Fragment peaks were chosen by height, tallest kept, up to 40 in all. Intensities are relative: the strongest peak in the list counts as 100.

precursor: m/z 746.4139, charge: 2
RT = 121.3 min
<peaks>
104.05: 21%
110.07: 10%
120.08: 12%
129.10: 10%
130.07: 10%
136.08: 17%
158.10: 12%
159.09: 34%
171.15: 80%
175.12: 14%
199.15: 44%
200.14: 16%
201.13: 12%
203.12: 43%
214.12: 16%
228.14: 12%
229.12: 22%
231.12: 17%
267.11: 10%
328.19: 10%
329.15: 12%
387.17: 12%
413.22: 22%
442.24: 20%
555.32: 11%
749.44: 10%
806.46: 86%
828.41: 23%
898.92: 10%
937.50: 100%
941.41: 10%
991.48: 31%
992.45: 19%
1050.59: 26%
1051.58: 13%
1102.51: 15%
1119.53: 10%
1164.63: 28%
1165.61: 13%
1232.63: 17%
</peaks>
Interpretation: LDVNLMGTFNVIR
Estimated probability: 99%
Modifications: none; Molecular formula: C66H110N18O19S; Calculated mass: 1490.7915 Da; Matched intensity: 47%; Bonds covered: 7 of 12; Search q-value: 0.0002; From protein: 3-hydroxyacyl-CoA dehydrogenase type-2 (HSD17B10, Q99714); Residues: 118-130; Measured neutral mass: 1490.813 Da; Order taken from the database: L1-D2, T8-I12
Peak identities: 175.12: y1 | 749.44: y6 | 806.46: y7 | 937.50: y8 | 1050.59: y9 | 1164.63: y10 | 229.12: b2 | 328.19: b3 | 442.24: b4 | 555.32: b5 | 201.13: a2 | 200.14: internal NL-CO | 214.12: internal VN | 228.14: internal NL | 329.15: internal DVN | 104.05: imm(M) | 120.08: imm(F)

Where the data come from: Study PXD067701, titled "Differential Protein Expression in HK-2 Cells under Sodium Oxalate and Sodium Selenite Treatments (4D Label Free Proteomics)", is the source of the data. The sample analysed here came from Homo sapiens. Experimental condition: strain: HK-2; material: cells. Digestion was done with trypsin. Run on Q Exactive, fragmented with HCD.